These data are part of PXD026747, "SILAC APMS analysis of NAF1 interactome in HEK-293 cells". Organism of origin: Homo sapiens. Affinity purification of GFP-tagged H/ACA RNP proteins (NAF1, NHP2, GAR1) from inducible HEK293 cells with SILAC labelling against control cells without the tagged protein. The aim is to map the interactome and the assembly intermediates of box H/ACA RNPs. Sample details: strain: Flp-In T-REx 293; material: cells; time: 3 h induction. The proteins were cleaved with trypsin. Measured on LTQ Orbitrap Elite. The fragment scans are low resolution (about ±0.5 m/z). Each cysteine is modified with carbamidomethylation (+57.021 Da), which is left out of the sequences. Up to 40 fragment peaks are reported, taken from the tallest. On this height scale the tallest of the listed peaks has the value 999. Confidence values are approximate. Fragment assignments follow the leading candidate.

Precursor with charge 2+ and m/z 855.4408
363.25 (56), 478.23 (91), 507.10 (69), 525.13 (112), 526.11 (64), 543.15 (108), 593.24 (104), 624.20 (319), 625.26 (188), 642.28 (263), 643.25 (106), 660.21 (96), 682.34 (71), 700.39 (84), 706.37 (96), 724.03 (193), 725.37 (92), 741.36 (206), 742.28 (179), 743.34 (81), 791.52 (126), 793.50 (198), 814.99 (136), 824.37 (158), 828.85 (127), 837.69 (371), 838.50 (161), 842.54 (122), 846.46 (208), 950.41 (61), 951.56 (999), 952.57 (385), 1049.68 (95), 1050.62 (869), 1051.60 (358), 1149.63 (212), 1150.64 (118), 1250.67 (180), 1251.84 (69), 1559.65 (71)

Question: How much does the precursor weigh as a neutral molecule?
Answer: Applying (m/z − 1.00728) × 2 yields 1708.867 Da.

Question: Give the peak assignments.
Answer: 363.25 is y3 +LVK(+4); 478.23 is y4 +D; 593.24 is y5 +D; 706.37 is y6 +L; 793.50 is y7 +S; 951.56 is y9 +TG; 1050.62 is y10 +V; 1149.63 is y11 +V; 1250.67 is y12 +T; 660.21 is b6; 1559.65 is b15; 543.15 is b5-H2O; 642.28 is b6-H2O; 741.36 is b7-H2O; 842.54 is b8-H2O; 846.46 is precursor-H2O^2; 952.57 is y9 iso1; 1051.60 is y10 iso1; 1150.64 is y11 iso1; 1251.84 is y12 iso1

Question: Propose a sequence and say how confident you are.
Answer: ENSETVVTGSLDDLVK(+4), probability 0.99

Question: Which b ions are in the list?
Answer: b6 and b15.

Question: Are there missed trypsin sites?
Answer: The peptide contains none.